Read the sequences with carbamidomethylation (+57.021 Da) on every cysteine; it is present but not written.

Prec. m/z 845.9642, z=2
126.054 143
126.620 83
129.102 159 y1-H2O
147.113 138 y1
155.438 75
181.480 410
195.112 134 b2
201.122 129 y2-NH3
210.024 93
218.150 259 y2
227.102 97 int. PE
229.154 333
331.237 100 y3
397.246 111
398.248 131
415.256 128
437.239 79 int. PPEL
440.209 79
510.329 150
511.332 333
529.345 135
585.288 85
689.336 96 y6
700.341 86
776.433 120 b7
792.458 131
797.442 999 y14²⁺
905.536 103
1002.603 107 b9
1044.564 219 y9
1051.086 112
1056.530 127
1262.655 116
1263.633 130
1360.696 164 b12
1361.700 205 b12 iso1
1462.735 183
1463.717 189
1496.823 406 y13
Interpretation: PPPELLEIINEDIAK
Posterior probability: 0.99
Alternative assignments: none
Mods: none
Calculated mass: 1689.9189 Da
Precursor mass error: -3.0 ppm
Matched intensity: 50%
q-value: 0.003
Source protein: Protein disulfide-isomerase A6 (PDIA6, Q15084)
Position in protein: 274-288
Species: Homo sapiens
Neutral mass: 1689.914 Da
Order taken from the database: P3-L6, N10-D12

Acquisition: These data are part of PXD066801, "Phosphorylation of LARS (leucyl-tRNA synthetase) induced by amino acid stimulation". In terms of species, the sample is from Homo sapiens. Conditions of this sample: strain: HEK293T; material: cells; genotype: overexpression of FLAG-tagged LARS; extract: anti-FLAG affinity purification, in-gel digest of LARS band. Enzymatic digestion was performed using trypsin. For these measurements the instrument was Orbitrap Eclipse.